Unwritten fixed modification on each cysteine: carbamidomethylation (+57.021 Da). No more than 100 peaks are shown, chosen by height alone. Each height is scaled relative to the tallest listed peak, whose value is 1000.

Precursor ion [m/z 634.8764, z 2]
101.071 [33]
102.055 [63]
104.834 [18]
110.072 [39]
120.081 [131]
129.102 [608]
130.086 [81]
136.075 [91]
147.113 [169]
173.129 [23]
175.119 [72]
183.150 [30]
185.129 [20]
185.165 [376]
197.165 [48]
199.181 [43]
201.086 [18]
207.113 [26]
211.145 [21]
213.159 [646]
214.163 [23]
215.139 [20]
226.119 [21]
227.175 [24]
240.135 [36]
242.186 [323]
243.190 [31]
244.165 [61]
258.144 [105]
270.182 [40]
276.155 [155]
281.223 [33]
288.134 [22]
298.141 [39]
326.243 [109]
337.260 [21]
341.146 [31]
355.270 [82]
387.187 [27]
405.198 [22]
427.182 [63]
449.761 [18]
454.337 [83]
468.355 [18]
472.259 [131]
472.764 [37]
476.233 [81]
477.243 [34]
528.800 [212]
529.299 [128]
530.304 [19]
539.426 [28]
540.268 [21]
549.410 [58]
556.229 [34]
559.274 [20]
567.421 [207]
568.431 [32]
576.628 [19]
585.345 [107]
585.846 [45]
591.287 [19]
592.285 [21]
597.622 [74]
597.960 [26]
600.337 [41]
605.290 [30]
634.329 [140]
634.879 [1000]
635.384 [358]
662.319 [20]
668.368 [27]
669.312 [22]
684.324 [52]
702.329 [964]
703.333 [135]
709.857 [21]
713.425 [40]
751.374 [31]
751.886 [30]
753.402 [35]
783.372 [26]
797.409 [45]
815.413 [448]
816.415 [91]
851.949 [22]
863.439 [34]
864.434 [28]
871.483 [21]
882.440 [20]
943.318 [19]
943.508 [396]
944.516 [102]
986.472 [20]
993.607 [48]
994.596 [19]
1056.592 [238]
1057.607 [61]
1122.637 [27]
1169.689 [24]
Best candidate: VLIKIPEAEEK (99%)
Chemical formula: C58H101N13O18 | Calculated mass: 1267.7388 Da | Mass error: -0.4 ppm | Explained intensity: 81% | Bond coverage: 9 of 10 | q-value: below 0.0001 | Protein match: 20 kDa chaperonin, chloroplastic (AXG93_1040s1240, A0A176VF36) | Protein's organism: Marchantia polymorpha | Residues the ladder does not order: P6-E7
Ion assignments:
102.055  imm(E)
129.102  y1-H2O
130.086  y1-NH3
147.113  y1
183.150  internal-IP-CO
185.165  a2
199.181  internal-LI-CO
201.086  internal-EA
211.145  internal-IP
213.159  b2
214.163  b2 M+1
227.175  internal-LI
242.186  internal-IK
243.190  internal-IK M+1
258.144  y2-H2O
276.155  y2
298.141  internal-PEA
326.243  b3
355.270  internal-LIK
387.187  y3-H2O
405.198  y3
427.182  internal-PEAE
454.337  b4
468.355  internal-LIKI
472.259  y8++
472.764  y8++ M+1
476.233  y4
528.800  y9++
529.299  y9++ M+1
539.426  a5
549.410  b5-H2O
567.421  b5
585.345  y10++
585.846  y10++ M+1
634.879  parent++
635.384  parent++ M+1
684.324  y6-H2O
702.329  y6
703.333  y6 M+1
797.409  y7-H2O
815.413  y7
816.415  y7 M+1
943.508  y8
944.516  y8 M+1
1056.592  y9
1122.637  b10

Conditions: Source species: Marchantia polymorpha. Recorded for this sample: run type: fraction series; material: thallus with rhizoids; pooled conditions: Tak-1, Tak-2, Mpfer-1, Mpmri-1; extract: strong cation exchange fractionation; fraction: SCX fraction 8. Enzyme used for proteolysis: trypsin. Mass spectrometer: Q Exactive Plus. Fragmentation method: HCD.